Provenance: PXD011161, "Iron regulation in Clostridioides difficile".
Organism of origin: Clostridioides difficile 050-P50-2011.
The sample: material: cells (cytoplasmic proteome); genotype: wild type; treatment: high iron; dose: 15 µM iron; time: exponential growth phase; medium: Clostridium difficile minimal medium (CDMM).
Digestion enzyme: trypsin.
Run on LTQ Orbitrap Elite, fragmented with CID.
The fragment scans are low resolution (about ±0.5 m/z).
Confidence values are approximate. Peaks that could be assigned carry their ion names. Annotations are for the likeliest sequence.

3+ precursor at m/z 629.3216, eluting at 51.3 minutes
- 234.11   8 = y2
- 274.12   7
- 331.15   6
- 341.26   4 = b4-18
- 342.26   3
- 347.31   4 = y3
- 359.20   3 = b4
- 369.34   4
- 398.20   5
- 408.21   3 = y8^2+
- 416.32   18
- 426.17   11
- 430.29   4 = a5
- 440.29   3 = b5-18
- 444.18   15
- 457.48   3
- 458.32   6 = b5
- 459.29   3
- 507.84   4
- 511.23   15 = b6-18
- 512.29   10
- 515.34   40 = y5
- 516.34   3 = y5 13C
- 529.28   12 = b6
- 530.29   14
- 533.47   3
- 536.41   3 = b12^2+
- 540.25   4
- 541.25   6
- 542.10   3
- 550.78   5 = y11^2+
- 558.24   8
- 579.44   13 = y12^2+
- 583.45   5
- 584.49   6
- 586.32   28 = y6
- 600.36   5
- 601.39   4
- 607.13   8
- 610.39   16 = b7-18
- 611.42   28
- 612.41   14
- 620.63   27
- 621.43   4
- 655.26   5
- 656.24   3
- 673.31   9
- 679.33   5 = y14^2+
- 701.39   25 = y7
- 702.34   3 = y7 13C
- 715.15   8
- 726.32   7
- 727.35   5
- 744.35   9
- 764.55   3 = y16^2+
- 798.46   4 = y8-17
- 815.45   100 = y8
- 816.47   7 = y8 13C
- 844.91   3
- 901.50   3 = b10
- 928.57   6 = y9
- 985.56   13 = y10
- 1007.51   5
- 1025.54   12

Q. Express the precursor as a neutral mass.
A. 1884.943 Da, where the mass equals 3 times (m/z − 1.00728).

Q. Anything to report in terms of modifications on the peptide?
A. None.

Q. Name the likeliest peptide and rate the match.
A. SGDVVAVTGDGINDAPALSK (confidence 0.99)

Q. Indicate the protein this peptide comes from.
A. P-type Ca(2+) transporter (BN1095_260025, A0A069A961), residues 653 to 672; the same sequence is also encoded elsewhere (other genes: 3).

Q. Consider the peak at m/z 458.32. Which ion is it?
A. Ion b5 is the peak at m/z 458.32: the first 5 residues (SGDVV), charge 1+.